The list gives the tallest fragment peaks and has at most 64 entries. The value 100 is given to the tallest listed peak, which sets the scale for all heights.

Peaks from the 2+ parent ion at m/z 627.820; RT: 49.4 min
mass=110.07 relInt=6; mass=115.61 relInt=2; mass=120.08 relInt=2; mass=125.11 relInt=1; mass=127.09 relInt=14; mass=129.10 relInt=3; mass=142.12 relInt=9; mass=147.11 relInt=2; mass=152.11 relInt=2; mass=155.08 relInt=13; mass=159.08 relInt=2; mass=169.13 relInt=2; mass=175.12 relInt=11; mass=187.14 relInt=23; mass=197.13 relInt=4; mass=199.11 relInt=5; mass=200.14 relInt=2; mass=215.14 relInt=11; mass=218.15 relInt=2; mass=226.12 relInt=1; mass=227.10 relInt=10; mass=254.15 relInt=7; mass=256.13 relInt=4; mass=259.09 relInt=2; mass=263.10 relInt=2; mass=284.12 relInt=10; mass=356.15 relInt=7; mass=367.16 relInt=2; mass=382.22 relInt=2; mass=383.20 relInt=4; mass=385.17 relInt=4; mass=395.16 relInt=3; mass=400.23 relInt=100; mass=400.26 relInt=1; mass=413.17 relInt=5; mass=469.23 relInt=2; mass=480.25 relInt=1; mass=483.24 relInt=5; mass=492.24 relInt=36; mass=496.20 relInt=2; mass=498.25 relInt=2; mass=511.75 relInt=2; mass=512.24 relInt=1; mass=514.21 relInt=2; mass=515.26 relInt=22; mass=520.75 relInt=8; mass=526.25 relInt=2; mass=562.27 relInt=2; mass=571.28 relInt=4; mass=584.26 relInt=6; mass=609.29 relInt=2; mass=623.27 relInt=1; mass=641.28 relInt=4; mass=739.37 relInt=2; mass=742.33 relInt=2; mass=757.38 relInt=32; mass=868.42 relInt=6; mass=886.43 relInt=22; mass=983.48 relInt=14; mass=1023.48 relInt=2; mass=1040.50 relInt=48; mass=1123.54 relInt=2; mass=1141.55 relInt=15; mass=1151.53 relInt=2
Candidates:
- ITGPEELDPQR, almost certain, 99%
Mods: none; Formula: C53H87N15O20; Share of listed intensity explained: 90%; Cleavages seen: 8 of 10; Order not shown by the fragments: E6-L7, P9-Q10
Fragment ions: 175.12 = y1 +R; 400.23 = y3 +PQ; 515.26 = y4 +D; 757.38 = y6 +EL; 886.43 = y7 +E; 983.48 = y8 +P; 492.24 = y8²⁺; 1040.50 = y9 +G; 520.75 = y9²⁺; 1141.55 = y10 +T; 571.28 = y10²⁺; 215.14 = b2 +IT; 498.25 = b5 +GPE; 382.22 = y3-H2O; 383.20 = y3-NH3; 739.37 = y6-H2O; 868.42 = y7-H2O; 483.24 = y8-H2O²⁺; 1023.48 = y9-NH3; 511.75 = y9-H2O²⁺; 512.24 = y9-NH3²⁺; 1123.54 = y10-H2O; 562.27 = y10-H2O²⁺; 197.13 = b2-H2O; 254.15 = b3-H2O; 480.25 = b5-H2O; 609.29 = b6-H2O; 187.14 = a2; 127.09 = int GP-CO; 155.08 = int GP; 159.08 = int TG; 199.11 = int PE-CO; 226.12 = int PQ; 227.10 = int PE; 256.13 = int TGP; 259.09 = int EE; 284.12 = int GPE; 356.15 = int PEE; 385.17 = int TGPE; 413.17 = int GPEE; 469.23 = int PEEL; 584.26 = int PEELD

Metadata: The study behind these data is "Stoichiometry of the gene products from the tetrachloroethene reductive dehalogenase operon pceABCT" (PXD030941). Species of origin: Dehalobacter restrictus. Peptides were produced with trypsin as the protease. Mass spectrometer: Orbitrap Exploris 480. Fragmentation method: HCD.